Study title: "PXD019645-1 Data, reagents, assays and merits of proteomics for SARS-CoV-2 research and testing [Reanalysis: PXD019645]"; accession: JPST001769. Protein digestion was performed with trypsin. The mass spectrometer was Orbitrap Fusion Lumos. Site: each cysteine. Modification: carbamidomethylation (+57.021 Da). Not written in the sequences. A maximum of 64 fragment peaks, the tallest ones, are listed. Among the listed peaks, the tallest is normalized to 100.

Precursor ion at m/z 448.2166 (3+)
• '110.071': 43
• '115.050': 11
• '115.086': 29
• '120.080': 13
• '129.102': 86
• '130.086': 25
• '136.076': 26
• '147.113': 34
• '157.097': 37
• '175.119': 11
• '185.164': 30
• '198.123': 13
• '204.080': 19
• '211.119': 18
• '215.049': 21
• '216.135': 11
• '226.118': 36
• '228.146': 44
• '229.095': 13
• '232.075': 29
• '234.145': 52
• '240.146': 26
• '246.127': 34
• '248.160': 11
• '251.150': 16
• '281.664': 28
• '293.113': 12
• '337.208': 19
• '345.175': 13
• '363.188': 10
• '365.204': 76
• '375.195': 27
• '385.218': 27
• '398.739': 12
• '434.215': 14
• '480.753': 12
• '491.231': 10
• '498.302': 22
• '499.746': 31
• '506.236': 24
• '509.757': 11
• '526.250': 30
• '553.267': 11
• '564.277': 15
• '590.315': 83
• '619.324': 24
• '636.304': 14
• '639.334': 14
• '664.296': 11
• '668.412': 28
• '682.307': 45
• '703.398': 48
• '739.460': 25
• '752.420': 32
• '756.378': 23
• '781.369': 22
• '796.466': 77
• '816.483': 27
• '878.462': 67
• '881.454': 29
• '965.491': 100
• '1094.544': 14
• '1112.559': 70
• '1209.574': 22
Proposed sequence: ACINQHLMNNK, probability 0.99
Calculated mass: 1341.6282 Da | Intensity explained: 22% | Cleavages seen: 8 of 10 | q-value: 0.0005 | Observed mass: 1341.628 Da | Residues whose order the peaks leave open: N4-Q5
Ion assignments:
• '110.071': 43 [immonium H]
• '115.050': 11 [n/a]
• '115.086': 29 [n/a]
• '120.080': 13 [n/a]
• '129.102': 86 [y1-H2O]
• '130.086': 25 [y1-NH3]
• '136.076': 26 [n/a]
• '147.113': 34 [y1]
• '157.097': 37 [n/a]
• '175.119': 11 [n/a]
• '185.164': 30 [n/a]
• '198.123': 13 [n/a]
• '204.080': 19 [a2]
• '211.119': 18 [n/a]
• '215.049': 21 [n/a]
• '216.135': 11 [n/a]
• '226.118': 36 [n/a]
• '228.146': 44 [n/a]
• '229.095': 13 [n/a]
• '232.075': 29 [b2]
• '234.145': 52 [n/a]
• '240.146': 26 [n/a]
• '246.127': 34 [n/a]
• '248.160': 11 [n/a]
• '251.150': 16 [n/a]
• '281.664': 28 [n/a]
• '293.113': 12 [n/a]
• '337.208': 19 [n/a]
• '345.175': 13 [n/a]
• '363.188': 10 [n/a]
• '365.204': 76 [n/a]
• '375.195': 27 [y3]
• '385.218': 27 [n/a]
• '398.739': 12 [n/a]
• '434.215': 14 [y7-NH3²⁺]
• '480.753': 12 [n/a]
• '491.231': 10 [y8-NH3²⁺]
• '498.302': 22 [n/a]
• '499.746': 31 [y8²⁺]
• '506.236': 24 [y4]
• '509.757': 11 [n/a]
• '526.250': 30 [n/a]
• '553.267': 11 [n/a]
• '564.277': 15 [n/a]
• '590.315': 83 [n/a]
• '619.324': 24 [y5]
• '636.304': 14 [y10²⁺]
• '639.334': 14 [n/a]
• '664.296': 11 [n/a]
• '668.412': 28 [n/a]
• '682.307': 45 [n/a]
• '703.398': 48 [n/a]
• '739.460': 25 [n/a]
• '752.420': 32 [n/a]
• '756.378': 23 [y6]
• '781.369': 22 [n/a]
• '796.466': 77 [n/a]
• '816.483': 27 [n/a]
• '878.462': 67 [n/a]
• '881.454': 29 [n/a]
• '965.491': 100 [n/a]
• '1094.544': 14 [y9-NH3]
• '1112.559': 70 [n/a]
• '1209.574': 22 [n/a]